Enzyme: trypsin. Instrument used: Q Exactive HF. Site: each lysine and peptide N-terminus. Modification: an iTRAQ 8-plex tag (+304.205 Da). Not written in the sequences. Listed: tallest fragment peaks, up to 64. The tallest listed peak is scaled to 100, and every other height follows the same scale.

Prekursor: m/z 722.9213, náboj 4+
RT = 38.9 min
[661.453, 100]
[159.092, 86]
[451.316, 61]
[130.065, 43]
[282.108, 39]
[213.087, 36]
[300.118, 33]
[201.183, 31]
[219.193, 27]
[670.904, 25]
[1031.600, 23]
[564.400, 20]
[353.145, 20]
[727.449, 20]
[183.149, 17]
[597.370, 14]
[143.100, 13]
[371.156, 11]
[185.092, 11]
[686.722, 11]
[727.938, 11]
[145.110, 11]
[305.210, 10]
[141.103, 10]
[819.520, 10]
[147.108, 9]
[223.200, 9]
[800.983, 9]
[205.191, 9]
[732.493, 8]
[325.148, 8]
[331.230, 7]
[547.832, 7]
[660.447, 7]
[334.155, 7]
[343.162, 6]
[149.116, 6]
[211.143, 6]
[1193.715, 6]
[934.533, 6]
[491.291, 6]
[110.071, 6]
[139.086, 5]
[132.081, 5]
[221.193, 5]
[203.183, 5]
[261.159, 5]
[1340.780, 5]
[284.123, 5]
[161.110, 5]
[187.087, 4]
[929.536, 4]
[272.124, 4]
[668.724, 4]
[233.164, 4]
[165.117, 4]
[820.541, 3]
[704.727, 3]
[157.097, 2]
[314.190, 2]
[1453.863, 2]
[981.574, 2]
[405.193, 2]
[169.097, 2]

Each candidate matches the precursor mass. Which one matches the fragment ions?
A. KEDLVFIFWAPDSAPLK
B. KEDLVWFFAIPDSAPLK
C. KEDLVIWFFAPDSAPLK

(A)
Matches (b and y ions) = 19 for A, 14 for B and 14 for C.

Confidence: 99%
Assigned peaks: 661.453 (y3); 159.092 (W immonium); 451.316 (y1); 282.108 (int. PDS-18); 213.087 (int. PD); 300.118 (int. PDS); 670.904 (b6(2+)); 1031.600 (y7); 564.400 (y2); 727.449 (b7(2+)); 183.149 (int. PL-28); 597.370 (b5(2+)); 371.156 (int. APDS); 185.092 (int. PD-28); 305.210 (cleaved tag); 141.103 (int. AP-28); 819.520 (y5); 800.983 (b8(2+)); 732.493 (y4); 331.230 (y3(2+)); 547.832 (b4(2+)); 334.155 (int. FW); 211.143 (int. PL); 1193.715 (b5); 934.533 (y6); 491.291 (b3(2+)); 261.159 (int. FI); 1340.780 (b6); 284.123 (int. APD); 929.536 (b10(2+)); 233.164 (int. FI-28); 1453.863 (b7); 981.574 (b3); 405.193 (int. FWA); 169.097 (int. AP)